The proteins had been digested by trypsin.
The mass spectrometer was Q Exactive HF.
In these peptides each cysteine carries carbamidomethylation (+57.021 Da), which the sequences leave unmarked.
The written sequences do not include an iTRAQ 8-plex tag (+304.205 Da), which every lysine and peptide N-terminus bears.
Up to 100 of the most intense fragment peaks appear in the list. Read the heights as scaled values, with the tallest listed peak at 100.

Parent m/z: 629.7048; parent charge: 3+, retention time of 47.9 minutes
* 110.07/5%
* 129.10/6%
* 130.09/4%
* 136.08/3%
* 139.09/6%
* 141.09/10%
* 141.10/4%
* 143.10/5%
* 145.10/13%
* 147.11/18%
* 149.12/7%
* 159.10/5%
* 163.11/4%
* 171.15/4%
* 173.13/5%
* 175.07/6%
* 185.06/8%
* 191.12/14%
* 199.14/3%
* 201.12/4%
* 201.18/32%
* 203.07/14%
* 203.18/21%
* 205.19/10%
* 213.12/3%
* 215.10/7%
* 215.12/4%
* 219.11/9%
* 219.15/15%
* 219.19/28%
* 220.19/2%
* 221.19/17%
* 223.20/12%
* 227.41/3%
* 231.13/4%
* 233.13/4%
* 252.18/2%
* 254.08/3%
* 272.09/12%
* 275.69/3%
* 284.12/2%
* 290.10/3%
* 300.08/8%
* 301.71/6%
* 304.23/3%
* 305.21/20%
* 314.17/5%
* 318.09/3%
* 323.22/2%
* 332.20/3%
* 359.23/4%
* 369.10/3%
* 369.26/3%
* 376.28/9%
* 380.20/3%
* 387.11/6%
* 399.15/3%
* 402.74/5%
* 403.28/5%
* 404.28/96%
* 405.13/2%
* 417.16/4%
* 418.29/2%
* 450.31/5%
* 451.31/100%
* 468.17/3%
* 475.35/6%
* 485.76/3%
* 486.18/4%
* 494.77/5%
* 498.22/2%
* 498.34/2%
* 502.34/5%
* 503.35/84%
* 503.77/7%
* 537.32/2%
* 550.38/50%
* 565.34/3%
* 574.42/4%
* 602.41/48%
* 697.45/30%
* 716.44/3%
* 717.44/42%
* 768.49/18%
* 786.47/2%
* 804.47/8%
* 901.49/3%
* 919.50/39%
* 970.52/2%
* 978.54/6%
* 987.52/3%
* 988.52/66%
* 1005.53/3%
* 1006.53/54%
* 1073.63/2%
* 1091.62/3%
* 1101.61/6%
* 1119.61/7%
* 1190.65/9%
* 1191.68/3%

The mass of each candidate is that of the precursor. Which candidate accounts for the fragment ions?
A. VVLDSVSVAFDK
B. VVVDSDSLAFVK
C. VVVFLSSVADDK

Answer: B, VVVDSDSLAFVK.

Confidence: 99%
Identified fragments:
451.31: y1
404.28: b1
503.35: b2
988.52: b7-H2O
1006.53: b7
550.38: y2
602.41: b3
717.44: b4
919.50: b6
697.45: y3
305.21: intact tag
768.49: y4
191.12: internal AF-CO
203.07: internal DS
272.09: internal SDS-H2O
219.11: internal AF
1190.65: b9
376.28: a1
804.47: b5
185.06: internal DS-H2O
300.08: internal DSD-H2O
1119.61: b8
215.10: internal VD
1101.61: b8-H2O
978.54: a7
175.07: internal DS-CO
475.35: a2
173.13: internal SL-CO
314.17: internal VVD
201.12: internal SL
574.42: a3
171.15: internal VV-CO
318.09: internal DSD
290.10: internal SDS
901.49: b6-H2O
275.69: y2^2+
199.14: internal VV
1091.62: a8
786.47: b5-H2O